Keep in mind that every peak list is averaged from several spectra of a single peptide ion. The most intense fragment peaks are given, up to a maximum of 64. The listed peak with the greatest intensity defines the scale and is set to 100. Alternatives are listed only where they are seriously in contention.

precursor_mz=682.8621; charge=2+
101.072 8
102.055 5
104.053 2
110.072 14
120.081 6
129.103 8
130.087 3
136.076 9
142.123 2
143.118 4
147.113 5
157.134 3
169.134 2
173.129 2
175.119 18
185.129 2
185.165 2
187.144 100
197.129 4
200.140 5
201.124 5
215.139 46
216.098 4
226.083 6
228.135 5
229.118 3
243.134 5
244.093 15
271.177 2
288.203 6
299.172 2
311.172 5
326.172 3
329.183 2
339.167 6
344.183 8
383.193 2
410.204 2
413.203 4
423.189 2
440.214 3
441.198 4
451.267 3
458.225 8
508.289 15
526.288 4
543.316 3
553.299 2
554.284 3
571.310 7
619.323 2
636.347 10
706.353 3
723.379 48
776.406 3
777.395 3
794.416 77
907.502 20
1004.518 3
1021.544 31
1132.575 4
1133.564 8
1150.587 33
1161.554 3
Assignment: TLENLASQGYIR, 99%
Intensity explained: 86%
Cleavages seen: 10 of 11
Source protein: UvrABC system protein A (uvrA, P0A698)
Location: 165-176
Species: Escherichia coli
Annotated peaks:
* 175.119 = y1+
* 288.203 = y2+
* 451.267 = y3+
* 508.289 = y4+
* 636.347 = y5+
* 723.379 = y6+
* 794.416 = y7+
* 907.502 = y8+
* 1021.544 = y9+
* 1150.587 = y10+
* 215.139 = b2+
* 344.183 = b3+
* 458.225 = b4+
* 571.310 = b5+
* 271.177 = y2-NH3+
* 619.323 = y5-NH3+
* 706.353 = y6-NH3+
* 776.406 = y7-H2O+
* 777.395 = y7-NH3+
* 1004.518 = y9-NH3+
* 1132.575 = y10-H2O+
* 1133.564 = y10-NH3+
* 197.129 = b2-H2O+
* 326.172 = b3-H2O+
* 440.214 = b4-H2O+
* 441.198 = b4-NH3+
* 553.299 = b5-H2O+
* 554.284 = b5-NH3+
* 187.144 = a2+
* 543.316 = a5+
* 157.134 = internal-LA-CO
* 185.129 = internal-LA
* 200.140 = internal-NL-CO
* 216.098 = internal-SQ
* 226.083 = internal-EN-H2O
* 228.135 = internal-NL
* 243.134 = internal-LE
* 244.093 = internal-EN
* 299.172 = internal-NLA
* 101.072 = imm(Q)
* 102.055 = imm(E)
* 136.076 = imm(Y)

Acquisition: Organism of origin: Escherichia coli. Fragmentation mode: HCD.